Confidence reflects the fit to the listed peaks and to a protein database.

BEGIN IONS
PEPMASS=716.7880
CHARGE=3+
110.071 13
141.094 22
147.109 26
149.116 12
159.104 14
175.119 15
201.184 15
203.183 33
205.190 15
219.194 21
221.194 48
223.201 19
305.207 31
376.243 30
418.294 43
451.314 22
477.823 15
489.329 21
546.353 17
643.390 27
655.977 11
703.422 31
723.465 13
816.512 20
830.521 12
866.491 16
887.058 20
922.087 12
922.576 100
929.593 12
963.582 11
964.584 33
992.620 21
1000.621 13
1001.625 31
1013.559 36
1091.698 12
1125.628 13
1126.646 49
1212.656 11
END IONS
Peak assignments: 451.31 is y1 +K(+304.21), 477.82 is y3^2 +AK(+304.21), 1091.70 is y4 +H, 546.35 is y4^2, 723.47 is y7^2 +LLQ, 830.52 is y9^2 +VD, 887.06 is y10^2 +L, 376.24 is b1 +(+304.21)-A, 489.33 is b2 +L, 703.42 is b4 +VD, 816.51 is b5 +L, 929.59 is b6 +L, 110.07 is immonium H, 305.21 is cleaved tag
Best match: (+304.21)-ALVDLLQHAK(+304.21)K(+304.21)
Assignment confidence: almost certain, 99%
Chemical formula: C77[13C]21H170N25[15N]3O24
Precursor mass error: -6.4 ppm
Matched intensity: 29%
Bonds covered: 8 of 10
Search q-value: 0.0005
Order taken from the database: V3-D4, A9-K10

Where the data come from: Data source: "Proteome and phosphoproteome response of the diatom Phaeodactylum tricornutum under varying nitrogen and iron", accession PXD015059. The sample was sourced from Phaeodactylum tricornutum. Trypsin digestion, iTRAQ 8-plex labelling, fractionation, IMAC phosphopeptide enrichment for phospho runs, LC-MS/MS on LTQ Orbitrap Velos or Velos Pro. Sample conditions: material: cells. Protease for the digest: trypsin. Instrument of acquisition: LTQ Orbitrap Velos.